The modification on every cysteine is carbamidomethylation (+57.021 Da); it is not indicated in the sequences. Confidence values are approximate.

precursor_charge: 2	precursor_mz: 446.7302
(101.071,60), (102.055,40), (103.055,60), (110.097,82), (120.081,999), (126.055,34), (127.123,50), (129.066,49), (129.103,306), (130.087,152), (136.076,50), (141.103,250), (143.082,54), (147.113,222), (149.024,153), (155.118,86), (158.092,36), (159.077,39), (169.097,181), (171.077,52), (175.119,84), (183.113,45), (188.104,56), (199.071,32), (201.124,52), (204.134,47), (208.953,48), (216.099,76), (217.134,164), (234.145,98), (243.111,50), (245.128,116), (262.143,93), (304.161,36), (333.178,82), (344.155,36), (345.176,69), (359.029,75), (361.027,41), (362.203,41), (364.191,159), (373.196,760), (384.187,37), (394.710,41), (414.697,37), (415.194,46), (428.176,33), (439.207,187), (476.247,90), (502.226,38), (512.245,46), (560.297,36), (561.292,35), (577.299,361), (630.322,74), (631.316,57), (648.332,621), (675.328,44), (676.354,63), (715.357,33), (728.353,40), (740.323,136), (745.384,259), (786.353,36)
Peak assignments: 147.11: y1 +K; 234.15: y2 +S; 362.20: y3 +Q; 476.25: y4 +N; 577.30: y5 +T; 648.33: y6 +A; 745.38: y7 +P; 373.20: y7^2+; 245.13: b2 +FP; 129.10: y1-18; 130.09: y1-17; 345.18: y3-17; 630.32: y6-18; 728.35: y7-17; 364.19: y7-18^2+; 217.13: a2; 141.10: internal PA-28; 169.10: internal PA; 188.10: internal TN-28; 216.10: internal TN; 243.11: internal NQ; 344.16: internal TNQ; 384.19: internal PATN; 415.19: internal ATNQ; 512.25: internal PATNQ; 101.07: imm. Q; 120.08: imm. F
Likeliest peptide: FPATNQSK
Certainty: very strong, 99%
Other candidates: none
Chemical formula: C39H61N11O13; Precursor error: +0.9 ppm; Bonds covered: 7 of 7; Protein match: Uncharacterized protein (D9Q98_009174, A0A9D4TNZ0); Protein positions: 51-58; Taxon: Chlorella vulgaris; Observed mass: 891.446 Da

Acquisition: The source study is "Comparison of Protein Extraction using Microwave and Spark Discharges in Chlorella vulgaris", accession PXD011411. Sample source (organism): Chlorella vulgaris. Sample conditions: material: whole cells; treatment: spark discharge; extract: pellet; time: directly processed. Proteins were digested with trypsin. Mass spectrometer Q Exactive, fragmentation HCD.